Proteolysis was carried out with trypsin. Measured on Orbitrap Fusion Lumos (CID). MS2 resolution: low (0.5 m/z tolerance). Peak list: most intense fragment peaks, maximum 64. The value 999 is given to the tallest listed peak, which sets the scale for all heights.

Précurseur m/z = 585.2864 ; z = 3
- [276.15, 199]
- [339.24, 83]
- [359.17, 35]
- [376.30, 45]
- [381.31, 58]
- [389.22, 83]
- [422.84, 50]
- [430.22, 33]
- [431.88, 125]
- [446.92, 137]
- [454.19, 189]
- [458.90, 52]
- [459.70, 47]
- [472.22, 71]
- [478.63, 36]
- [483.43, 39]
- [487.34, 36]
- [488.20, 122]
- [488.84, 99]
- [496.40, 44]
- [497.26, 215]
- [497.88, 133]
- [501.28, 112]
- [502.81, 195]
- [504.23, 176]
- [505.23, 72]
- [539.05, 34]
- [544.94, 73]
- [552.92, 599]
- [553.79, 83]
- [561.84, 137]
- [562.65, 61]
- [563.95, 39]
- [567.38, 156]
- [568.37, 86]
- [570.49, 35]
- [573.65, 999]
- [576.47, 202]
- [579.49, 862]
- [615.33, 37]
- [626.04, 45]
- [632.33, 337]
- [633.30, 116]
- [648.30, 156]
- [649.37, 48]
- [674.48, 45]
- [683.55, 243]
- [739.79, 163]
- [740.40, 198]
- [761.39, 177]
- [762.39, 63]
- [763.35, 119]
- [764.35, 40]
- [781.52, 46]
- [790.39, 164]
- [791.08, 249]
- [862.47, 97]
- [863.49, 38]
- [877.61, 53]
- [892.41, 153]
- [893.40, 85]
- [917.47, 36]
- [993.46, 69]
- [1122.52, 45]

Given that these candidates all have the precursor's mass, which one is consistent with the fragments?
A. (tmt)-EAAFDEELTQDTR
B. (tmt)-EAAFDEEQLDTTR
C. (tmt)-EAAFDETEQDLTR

(tmt)-EAAFDETEQDLTR, listed as C.

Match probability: 0.99
Matched peaks: y2+ at 276.15, b1+ at 359.17, y6++ at 381.31, y3+ at 389.22, y7-H2O++ at 422.84, b2+ at 430.22, y7++ at 431.88, b6++ at 446.92, y8++ at 496.40, b7++ at 497.26, b3+ at 501.28, y4+ at 504.23, y4+ iso1 at 505.23, b8-H2O++ at 552.92, b8++ at 561.84, parent-H2O+++ at 579.49, y5-NH3+ at 615.33, y5+ at 632.33, y5+ iso1 at 633.30, b4+ at 648.30, b4+ iso1 at 649.37, b10++ at 683.55, b11++ at 739.79, y6+ at 761.39, y6+ iso1 at 762.39, b5+ at 763.35, b5+ iso1 at 764.35, b12-H2O++ at 781.52, b12++ at 790.39, y7+ at 862.47, y7+ iso1 at 863.49, b6+ at 892.41, b6+ iso1 at 893.40, b7+ at 993.46, b8+ at 1122.52